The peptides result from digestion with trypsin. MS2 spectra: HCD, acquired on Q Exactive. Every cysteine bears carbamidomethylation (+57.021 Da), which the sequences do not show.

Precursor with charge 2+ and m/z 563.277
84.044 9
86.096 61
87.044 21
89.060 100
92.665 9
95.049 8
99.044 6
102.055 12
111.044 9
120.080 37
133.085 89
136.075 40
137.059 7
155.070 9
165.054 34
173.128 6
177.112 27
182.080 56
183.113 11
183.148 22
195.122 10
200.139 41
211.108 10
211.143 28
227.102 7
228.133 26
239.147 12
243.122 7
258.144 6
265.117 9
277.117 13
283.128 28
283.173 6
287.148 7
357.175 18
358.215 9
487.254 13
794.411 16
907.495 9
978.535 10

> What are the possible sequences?
NLEPLFETY
Estimated confidence: near certain

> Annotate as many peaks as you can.
182.080 is y(1) | 283.128 is y(2) | 228.133 is b(2) | 357.175 is b(3) | 265.117 is y(2)-18 | 211.108 is b(2)-17 | 200.139 is a(2) | 358.215 is int PLF | 487.254 is int EPLF | 84.044 is E-18 immonium | 86.096 is L/I immonium | 102.055 is E immonium | 120.080 is F immonium | 136.075 is Y immonium

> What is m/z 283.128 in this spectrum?
Peak m/z 283.128 -> y(2): the last 2 residues (TY), charge 1+.